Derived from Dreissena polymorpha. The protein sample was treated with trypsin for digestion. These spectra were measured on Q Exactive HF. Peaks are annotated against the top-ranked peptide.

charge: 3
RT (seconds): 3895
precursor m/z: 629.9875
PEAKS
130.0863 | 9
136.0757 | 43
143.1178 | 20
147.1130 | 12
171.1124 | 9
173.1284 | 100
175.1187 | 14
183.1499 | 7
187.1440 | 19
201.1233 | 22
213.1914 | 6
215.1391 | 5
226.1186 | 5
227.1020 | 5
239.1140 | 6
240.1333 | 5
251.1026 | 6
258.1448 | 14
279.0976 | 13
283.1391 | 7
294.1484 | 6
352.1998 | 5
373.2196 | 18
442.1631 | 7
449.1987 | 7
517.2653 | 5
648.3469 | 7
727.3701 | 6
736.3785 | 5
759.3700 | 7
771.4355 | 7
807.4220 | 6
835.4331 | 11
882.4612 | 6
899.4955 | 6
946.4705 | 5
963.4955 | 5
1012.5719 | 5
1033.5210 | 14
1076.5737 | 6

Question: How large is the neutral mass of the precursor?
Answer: Applying (m/z − 1.00728) × 3 yields 1886.941 Da.

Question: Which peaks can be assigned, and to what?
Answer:
| m/z | ion |
|---|---|
| 147.1130 | y1 +K |
| 294.1484 | y2 +M[+15.9949] |
| 835.4331 | y7 |
| 963.4955 | y8 +Q |
| 1076.5737 | y9 +L |
| 759.3700 | y12^2 +YDY |
| 201.1233 | b2 +SI |
| 258.1448 | b3 +G |
| 130.0863 | y1-NH3 |
| 771.4355 | y7-CH4SO |
| 899.4955 | y8-CH4SO |
| 946.4705 | y8-NH3 |
| 1012.5719 | y9-CH4SO |
| 727.3701 | y12-CH4SO^2 |
| 240.1333 | b3-H2O |
| 173.1284 | a2 |
| 143.1178 | int IG-CO |
| 171.1124 | int IG |
| 251.1026 | int YD-CO |
| 279.0976 | int YD |
| 442.1631 | int YDY |
| 136.0757 | imm. Y |

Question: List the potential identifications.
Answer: SIGIYDYLQANKDLM[+15.9949]K
How sure: very strong

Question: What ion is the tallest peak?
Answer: m/z 173.1284 = a2; the first 2 residues (SI), charge 1+, minus CO.

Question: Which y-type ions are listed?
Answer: y1, y2, y7, y8, y9 and y12.

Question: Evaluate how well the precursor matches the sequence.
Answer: The error is -2.2 ppm, given a calculated m/z of 629.9889.

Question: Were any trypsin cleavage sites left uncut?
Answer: 1 missed: after K12.